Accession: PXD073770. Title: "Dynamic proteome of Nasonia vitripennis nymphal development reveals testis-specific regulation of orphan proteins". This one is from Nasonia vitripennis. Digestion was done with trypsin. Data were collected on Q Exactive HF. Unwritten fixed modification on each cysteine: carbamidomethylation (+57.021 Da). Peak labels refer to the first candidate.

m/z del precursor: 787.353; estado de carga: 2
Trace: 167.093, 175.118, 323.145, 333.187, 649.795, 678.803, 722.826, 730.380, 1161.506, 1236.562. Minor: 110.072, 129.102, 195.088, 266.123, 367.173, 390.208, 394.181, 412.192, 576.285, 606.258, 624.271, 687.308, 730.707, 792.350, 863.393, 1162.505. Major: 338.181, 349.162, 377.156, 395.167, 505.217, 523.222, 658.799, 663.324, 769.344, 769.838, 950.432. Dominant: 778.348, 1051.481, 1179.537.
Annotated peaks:
  778.348 p-H2O++
  1051.481 y10+
  1179.537 y11+
  950.432 y9+
  395.167 b4+
  505.217 b5-H2O+
  377.156 b4-H2O+
  658.799 y12++
  523.222 b5+
  663.324 y6+
  863.393 y8+
  367.173 a4+
  110.072 immonium H
  687.308 y13++
  390.208 y4+
  1162.505 y11-NH3+
  792.350 y7+
  394.181 internal AGHQ
  576.285 y5+
  266.123 internal HQ
  624.271 b6+
  606.258 b6-H2O+
  195.088 internal GH
  175.118 y1+
  678.803 y13-NH3++
  323.145 internal GHQ
  722.826 y14++
  1161.506 y11-H2O+
  167.093 internal GH-CO
  649.795 y12-H2O++
  333.187 y3+
Proposed sequence: EAGHQTSAESWGTGR (99%)
Modified residues: none | Chemical formula: C64H96N22O25 | Calculated mass: 1572.6917 Da | Intensity explained: 82% | Backbone bonds with an ion: 13 of 14 | Organism: Nasonia vitripennis | Stretches of unproven order: T13-G14